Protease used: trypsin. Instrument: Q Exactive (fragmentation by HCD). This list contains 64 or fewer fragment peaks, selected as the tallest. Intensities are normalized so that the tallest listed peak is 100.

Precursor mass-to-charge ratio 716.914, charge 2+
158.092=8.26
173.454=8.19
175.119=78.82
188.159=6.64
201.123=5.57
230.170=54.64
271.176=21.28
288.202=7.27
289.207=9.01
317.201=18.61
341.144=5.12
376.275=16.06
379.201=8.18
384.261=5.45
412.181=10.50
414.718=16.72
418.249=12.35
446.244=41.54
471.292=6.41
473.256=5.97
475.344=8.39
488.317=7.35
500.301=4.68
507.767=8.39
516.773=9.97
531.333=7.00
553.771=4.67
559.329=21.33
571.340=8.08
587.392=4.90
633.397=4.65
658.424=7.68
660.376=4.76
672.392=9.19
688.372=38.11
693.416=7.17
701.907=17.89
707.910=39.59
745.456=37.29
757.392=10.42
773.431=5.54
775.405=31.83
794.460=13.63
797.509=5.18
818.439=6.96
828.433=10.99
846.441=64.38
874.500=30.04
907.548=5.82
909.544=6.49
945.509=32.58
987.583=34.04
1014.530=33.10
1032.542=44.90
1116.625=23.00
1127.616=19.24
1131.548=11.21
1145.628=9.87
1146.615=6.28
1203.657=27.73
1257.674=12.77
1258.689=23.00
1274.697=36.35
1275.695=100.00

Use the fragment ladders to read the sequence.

The uncharged mass of the precursor at m/z 716.914 (2+) is 1431.813 Da.

y ions: C-terminus first, starting mass water plus a proton (19.018):
y1 175.119: +156.101 = R
y2 288.202: +113.083 = L/I
y4 488.317: +200.115 = a gap consistent with L/I + S, or T + V
y5 587.392: +99.075 = V
y6 658.424: +71.032 = A
y7 745.456: +87.032 = S
y8 874.500: +129.044 = E
y9 987.583: +113.083 = L/I
y10 1116.625: +129.042 = E
Intact peptide (MH+) less the final y ion: 316.20 = S with the terminal +229.16

b series | from N-terminus | start H+ (1.007):
b1 317.201: +316.194 = S with the terminal +229.16
b2 446.244: +129.043 = E
b3 559.329: +113.085 = L/I
b4 688.372: +129.043 = E
b5 775.405: +87.033 = S
b6 846.441: +71.036 = A
b7 945.509: +99.068 = V
b8 1032.542: +87.033 = S
b9 1145.628: +113.086 = L/I
What is left from the last b ion to MH+ less water: 269.18 = a gap consistent with L/I + R

Match = [TMT6plex]-SEIESAVSLLR, mass (calc.) = 1431.814 Da. Telling L from I takes more than these masses.

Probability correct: 99%
Fragment matches: 175.119 -> y1 | 288.202 -> y2 | 488.317 -> y4 | 587.392 -> y5 | 658.424 -> y6 | 745.456 -> y7 | 874.500 -> y8 | 987.583 -> y9 | 1116.625 -> y10 | 317.201 -> b1 | 446.244 -> b2 | 559.329 -> b3 | 688.372 -> b4 | 775.405 -> b5 | 846.441 -> b6 | 945.509 -> b7 | 1032.542 -> b8 | 1145.628 -> b9 | 158.092 -> y1-17 | 271.176 -> y2-17 | 384.261 -> y3-17 | 471.292 -> y4-17 | 757.392 -> b5-18 | 828.433 -> b6-18 | 1014.530 -> b8-18 | 1127.616 -> b9-18 | 289.207 -> a1 | 418.249 -> a2 | 531.333 -> a3 | 660.376 -> a4 | 707.910 -> p-18^2+ | 201.123 -> internal SL | 230.170 -> whole tag